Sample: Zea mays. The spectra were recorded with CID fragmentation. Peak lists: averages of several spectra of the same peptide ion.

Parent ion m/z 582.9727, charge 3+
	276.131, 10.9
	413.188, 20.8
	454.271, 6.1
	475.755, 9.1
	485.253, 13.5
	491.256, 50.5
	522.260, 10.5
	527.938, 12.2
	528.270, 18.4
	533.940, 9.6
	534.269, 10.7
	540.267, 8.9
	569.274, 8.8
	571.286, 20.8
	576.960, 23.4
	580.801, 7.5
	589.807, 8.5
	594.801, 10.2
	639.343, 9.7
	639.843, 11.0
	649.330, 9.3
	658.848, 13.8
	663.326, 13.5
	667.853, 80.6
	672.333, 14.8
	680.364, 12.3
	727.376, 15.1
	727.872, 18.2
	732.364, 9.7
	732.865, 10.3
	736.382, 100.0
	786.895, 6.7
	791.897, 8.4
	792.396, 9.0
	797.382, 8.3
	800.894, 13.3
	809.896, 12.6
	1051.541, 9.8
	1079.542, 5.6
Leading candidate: FQHGVVENRPELGHK - 99%
Mods: none
Bond coverage: 11 of 14
Matched peaks: 454.271 -> y4; 680.364 -> y6 +PE; 475.755 -> y8 2+ +NR; 1079.542 -> y9 +E; 589.807 -> y10 2+ +V; 639.343 -> y11 2+ +V; 667.853 -> y12 2+ +G; 736.382 -> y13 2+ +H; 491.256 -> y13 3+; 533.940 -> y14 3+ +Q; 276.131 -> b2 +FQ; 413.188 -> b3 +H; 569.274 -> b5 +GV; 797.382 -> b7 +VE; 534.269 -> b9 2+ +NR; 732.364 -> b13 2+; 800.894 -> b14 2+ +H; 580.801 -> y10-H2O 2+; 658.848 -> y12-H2O 2+; 727.376 -> y13-H2O 2+; 727.872 -> y13-NH3 2+; 576.960 -> p-H2O 3+; 639.843 -> y11 2+ M+1; 732.865 -> b13 2+ M+1